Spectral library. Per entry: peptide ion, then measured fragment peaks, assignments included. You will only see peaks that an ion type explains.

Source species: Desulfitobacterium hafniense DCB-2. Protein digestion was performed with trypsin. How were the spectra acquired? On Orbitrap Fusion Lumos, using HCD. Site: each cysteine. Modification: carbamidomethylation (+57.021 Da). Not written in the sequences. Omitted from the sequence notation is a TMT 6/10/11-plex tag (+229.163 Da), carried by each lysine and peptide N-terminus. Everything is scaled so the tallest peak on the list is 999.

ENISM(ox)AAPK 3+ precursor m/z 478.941
230.17(614)(intact tag) 237.17(59)(y2^2) 359.21(63)(b1)
376.28(580)(y1) 473.26(584)(b2) 473.33(999)(y2)
558.35(137)(a3) 586.34(263)(b3) 655.36(386)(b4-18)
673.37(99)(b4) 756.41(68)(b5-64) 820.41(67)(b5)
ID confidence: confident, 99%

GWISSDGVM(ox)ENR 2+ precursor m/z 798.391
158.09(94)(y1-17) 159.09(104)(imm(W)) 175.12(286)(y1)
230.17(687)(intact tag) 259.20(126)(a1) 272.14(218)(y2-17)
287.19(404)(b1) 289.16(404)(y2) 400.20(182)(y3-18)
418.21(78)(y3) 445.28(403)(a2) 473.27(560)(b2)
501.24(63)(y4-64) 558.36(149)(a3) 586.36(343)(b3)
645.39(48)(a4) 655.38(45)(b4-18) 657.33(954)(y6-64)
673.39(164)(b4) 721.33(48)(y6) 732.43(45)(a5)
760.42(85)(b5) 766.39(999)(precursor-64^2) 847.45(57)(a6)
859.39(79)(y8-64) 875.45(587)(b6) 932.47(480)(b7)
946.43(262)(y9-64) 1003.54(419)(a8) 1031.54(208)(b8)
1059.51(186)(y10-64) 1114.58(91)(b9-64) 1243.62(65)(b10-64)
1245.59(74)(y11-64)
ID confidence: confident, 99%

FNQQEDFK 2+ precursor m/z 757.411
120.08(60)(imm(F)) 230.17(999)(intact tag) 349.25(146)(a1)
376.28(201)(y1) 377.24(149)(b1) 463.29(43)(a2)
491.28(149)(b2) 523.35(360)(y2) 591.35(85)(a3)
619.34(154)(b3) 638.38(96)(y3) 719.41(54)(a4)
747.40(104)(b4) 748.90(64)(precursor-17^2) 767.42(86)(y4)
848.45(34)(a5) 876.45(84)(b5) 895.48(55)(y5)
974.45(53)(b6-17) 991.47(286)(b6) 1006.51(39)(y6-17)
1023.54(41)(y6) 1110.55(28)(a7) 1137.58(82)(y7)
1138.55(35)(b7)
ID confidence: confident, 99%